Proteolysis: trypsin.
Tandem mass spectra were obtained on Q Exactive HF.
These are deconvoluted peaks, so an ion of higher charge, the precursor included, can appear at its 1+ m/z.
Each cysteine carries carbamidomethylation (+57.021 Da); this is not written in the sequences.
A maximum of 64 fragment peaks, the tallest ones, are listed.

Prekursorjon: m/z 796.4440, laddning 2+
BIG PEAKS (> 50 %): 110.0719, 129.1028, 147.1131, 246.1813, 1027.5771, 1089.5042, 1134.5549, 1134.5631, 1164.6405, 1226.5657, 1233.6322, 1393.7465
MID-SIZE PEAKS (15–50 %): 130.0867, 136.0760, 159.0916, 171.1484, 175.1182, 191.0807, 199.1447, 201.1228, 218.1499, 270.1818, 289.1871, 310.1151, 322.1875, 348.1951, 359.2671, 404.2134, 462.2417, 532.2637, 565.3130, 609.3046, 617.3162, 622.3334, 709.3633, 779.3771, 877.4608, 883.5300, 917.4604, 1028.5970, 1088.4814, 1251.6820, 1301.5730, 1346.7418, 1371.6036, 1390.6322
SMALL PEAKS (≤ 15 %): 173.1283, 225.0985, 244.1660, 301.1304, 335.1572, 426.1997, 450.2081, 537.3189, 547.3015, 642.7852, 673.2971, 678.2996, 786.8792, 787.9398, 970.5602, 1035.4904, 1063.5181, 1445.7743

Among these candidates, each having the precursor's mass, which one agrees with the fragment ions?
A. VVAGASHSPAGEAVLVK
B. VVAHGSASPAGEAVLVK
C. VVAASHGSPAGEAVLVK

Which one? C, VVAASHGSPAGEAVLVK. Matched b and y ion counts: 17 for A, 17 for B and 21 for C.

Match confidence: 99%
Explained peaks: 110.0719 = immonium H, 129.1028 = y1-H2O, 130.0867 = y1-NH3, 147.1131 = y1, 171.1484 = a2, 199.1447 = b2, 225.0985 = int SH, 246.1813 = y2, 270.1818 = b3, 359.2671 = y3, 426.1997 = int PAGEA, 532.2637 = b12++, 537.3189 = a6, 547.3015 = b6-H2O, 565.3130 = b6, 617.3162 = b14++, 622.3334 = b7, 709.3633 = b8, 787.9398 = precursor-NH3++, 877.4608 = b10, 883.5300 = y9, 970.5602 = y10, 1027.5771 = y11, 1063.5181 = b12, 1134.5549 = b13, 1164.6405 = y12, 1233.6322 = b14, 1251.6820 = y13, 1393.7465 = y15, 1445.7743 = b16